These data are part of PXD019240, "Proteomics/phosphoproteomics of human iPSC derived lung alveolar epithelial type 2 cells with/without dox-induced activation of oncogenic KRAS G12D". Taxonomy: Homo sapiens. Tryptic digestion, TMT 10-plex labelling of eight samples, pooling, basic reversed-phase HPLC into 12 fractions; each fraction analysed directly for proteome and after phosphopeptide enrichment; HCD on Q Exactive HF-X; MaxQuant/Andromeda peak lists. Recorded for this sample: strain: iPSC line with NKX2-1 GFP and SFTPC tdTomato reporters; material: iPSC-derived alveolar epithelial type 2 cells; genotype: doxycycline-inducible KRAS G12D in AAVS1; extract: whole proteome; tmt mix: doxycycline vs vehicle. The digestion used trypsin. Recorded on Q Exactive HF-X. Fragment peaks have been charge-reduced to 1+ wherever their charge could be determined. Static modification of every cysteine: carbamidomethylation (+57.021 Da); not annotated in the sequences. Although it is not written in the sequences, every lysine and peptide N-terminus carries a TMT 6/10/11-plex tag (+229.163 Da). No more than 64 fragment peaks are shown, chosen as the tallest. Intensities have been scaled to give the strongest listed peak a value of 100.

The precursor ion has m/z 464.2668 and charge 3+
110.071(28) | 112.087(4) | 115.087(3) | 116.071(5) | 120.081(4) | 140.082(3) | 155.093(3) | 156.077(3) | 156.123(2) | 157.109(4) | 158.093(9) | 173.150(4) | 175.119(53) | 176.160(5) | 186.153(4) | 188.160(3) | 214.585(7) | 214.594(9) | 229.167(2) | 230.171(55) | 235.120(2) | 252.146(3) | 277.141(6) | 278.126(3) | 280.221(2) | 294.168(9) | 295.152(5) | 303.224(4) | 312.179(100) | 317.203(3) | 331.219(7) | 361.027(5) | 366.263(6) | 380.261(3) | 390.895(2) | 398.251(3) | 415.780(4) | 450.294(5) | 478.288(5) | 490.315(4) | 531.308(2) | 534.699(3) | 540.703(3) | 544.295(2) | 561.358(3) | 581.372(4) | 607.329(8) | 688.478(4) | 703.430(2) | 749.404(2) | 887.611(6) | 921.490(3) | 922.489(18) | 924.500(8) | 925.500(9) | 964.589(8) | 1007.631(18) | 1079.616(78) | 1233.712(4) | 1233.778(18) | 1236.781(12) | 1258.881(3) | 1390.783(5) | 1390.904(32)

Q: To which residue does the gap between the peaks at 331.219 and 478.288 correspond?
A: Subtraction gives 147.069, which matches the residue mass of phenylalanine (F) (147.068).

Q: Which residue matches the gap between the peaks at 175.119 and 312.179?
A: The gap equals 137.060 and corresponds to histidine (H), which has a residue mass of 137.059.

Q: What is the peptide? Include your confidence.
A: TFEKDHR (confidence 99%)

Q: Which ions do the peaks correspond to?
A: H immonium at 110.071; R-NH3 immonium at 112.087; F immonium at 120.081; y1-H2O at 157.109; y1-NH3 at 158.093; y1 at 175.119; tag ion at 230.171; y2-H2O at 294.168; y2-NH3 at 295.152; a1 at 303.224; y2 at 312.179; b1 at 331.219; a2 at 450.294; b2 at 478.288; b5-H2O++ at 531.308; b3 at 607.329; int FEKD at 749.404; b4 at 964.589; b5 at 1079.616; parent at 1390.783

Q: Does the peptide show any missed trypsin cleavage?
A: 1 missed: after K4.

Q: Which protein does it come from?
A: Eukaryotic translation initiation factor 4E transporter (EIF4ENIF1, Q9NRA8), residues 165 to 171.

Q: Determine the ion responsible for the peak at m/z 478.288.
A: The peak at m/z 478.288 belongs to b2, i.e. the first 2 residues (TF), charge 1+.

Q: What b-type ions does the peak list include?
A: b1, b2, b3, b4 and b5.